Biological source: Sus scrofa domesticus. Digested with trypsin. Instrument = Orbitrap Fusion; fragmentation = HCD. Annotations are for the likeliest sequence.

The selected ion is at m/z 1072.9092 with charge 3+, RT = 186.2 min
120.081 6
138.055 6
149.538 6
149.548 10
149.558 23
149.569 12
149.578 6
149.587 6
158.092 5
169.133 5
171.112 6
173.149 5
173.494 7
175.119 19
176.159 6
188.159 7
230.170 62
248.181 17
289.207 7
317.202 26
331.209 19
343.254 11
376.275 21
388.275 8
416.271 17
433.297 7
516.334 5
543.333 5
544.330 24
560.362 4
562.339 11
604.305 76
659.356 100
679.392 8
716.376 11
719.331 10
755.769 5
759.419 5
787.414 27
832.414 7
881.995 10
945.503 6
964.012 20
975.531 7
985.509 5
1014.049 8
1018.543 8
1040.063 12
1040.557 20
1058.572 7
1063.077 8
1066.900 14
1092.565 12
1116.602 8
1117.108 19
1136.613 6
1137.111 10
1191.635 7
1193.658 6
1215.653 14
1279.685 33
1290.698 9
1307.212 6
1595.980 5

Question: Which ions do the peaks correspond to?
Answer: 175.119 y1 +R, 331.209 y3 +GV, 604.305 y6 +GSE, 719.331 y7 +D, 832.414 y8 +I, 945.503 y9 +L, 1092.565 y10 +F, 1191.635 y11 +V, 1290.698 y12 +V, 881.995 y14²⁺ +K[TMT6plex]D, 1018.543 y17²⁺ +SGE, 1116.602 y19²⁺ +PV, 1215.653 y21²⁺ +PT, 1279.685 y23²⁺ +GA, 317.202 b1 +[TMT6plex]-S, 416.271 b2 +V, 544.330 b3 +Q, 659.356 b4 +N[Deamidated], 716.376 b5 +G, 787.414 b6 +A, 985.509 b8 +PT, 964.012 b15²⁺, 1063.077 b17²⁺ +VV, 1136.613 b18²⁺ +F, 1307.212 b21²⁺ +LID, 158.092 y1-NH3, 289.207 a1, 388.275 a2, 516.334 a3, 759.419 a6, 1066.900 parent-H2O³⁺, 120.081 imm F, 230.170 cleaved tag, 1117.108 y19²⁺ 13C, 1137.111 b18²⁺ 13C

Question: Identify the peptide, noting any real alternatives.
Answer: {"[TMT6plex]-SVQN[Deamidated]GAPTPVSGEK[TMT6plex]DVVFLIDGSEGVR": 0.99}

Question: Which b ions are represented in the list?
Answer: b1, b2, b3, b4, b5, b6, b8, b15, b17, b18 and b21.

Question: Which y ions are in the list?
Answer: y1, y3, y6, y7, y8, y9, y10, y11, y12, y14, y17, y19, y21 and y23.

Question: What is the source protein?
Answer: Collagen alpha-3(VI) chain (COL6A3, A0A8D0XST9), residues 1014 to 1040; the same sequence is also encoded elsewhere (other genes: 97).